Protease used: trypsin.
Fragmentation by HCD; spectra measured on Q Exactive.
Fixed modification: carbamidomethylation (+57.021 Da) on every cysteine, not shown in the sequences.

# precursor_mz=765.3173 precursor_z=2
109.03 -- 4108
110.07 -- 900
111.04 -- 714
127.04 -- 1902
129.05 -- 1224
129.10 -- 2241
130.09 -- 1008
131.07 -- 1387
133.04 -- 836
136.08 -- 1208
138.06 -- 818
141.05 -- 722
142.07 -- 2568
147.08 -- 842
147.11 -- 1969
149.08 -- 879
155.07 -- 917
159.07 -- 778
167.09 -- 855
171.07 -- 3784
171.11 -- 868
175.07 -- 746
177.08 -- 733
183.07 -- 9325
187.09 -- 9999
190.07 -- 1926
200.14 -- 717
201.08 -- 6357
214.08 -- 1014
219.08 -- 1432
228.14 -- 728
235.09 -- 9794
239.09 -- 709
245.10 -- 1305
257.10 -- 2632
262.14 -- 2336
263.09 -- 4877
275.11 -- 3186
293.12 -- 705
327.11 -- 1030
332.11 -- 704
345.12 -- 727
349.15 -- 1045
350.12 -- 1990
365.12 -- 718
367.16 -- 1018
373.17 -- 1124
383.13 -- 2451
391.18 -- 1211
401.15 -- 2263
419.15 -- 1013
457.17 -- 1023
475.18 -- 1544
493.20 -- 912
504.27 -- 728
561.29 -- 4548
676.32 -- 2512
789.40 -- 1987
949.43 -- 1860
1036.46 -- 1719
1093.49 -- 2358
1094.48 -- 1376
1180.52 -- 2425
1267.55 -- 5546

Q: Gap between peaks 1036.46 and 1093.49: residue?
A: gap=57.03; residue=glycine (G); residue mass=57.02

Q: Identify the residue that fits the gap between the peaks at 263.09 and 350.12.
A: Gap: 87.03 | Match: serine (S) | Residue mass: 87.03

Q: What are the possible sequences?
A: MMSSGSCLDGLEDK (99%)

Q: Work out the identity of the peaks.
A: 235.09 [a2], 1267.55 [y12], 263.09 [b2], 561.29 [y5], 676.32 [y6], 1180.52 [y11], 1093.49 [y10], 262.14 [y2], 129.10 [y1-H2O], 350.12 [b3], 789.40 [y7], 147.11 [y1], 949.43 [y8], 1036.46 [y9], 391.18 [y3], 373.17 [y3-H2O], 130.09 [y1-NH3], 133.04 [imm. C(cam)], 504.27 [y4], 332.11 [b3-H2O]

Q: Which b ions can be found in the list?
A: b2 and b3.

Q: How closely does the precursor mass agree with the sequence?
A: The expected m/z is 765.3177, making the error -0.5 ppm.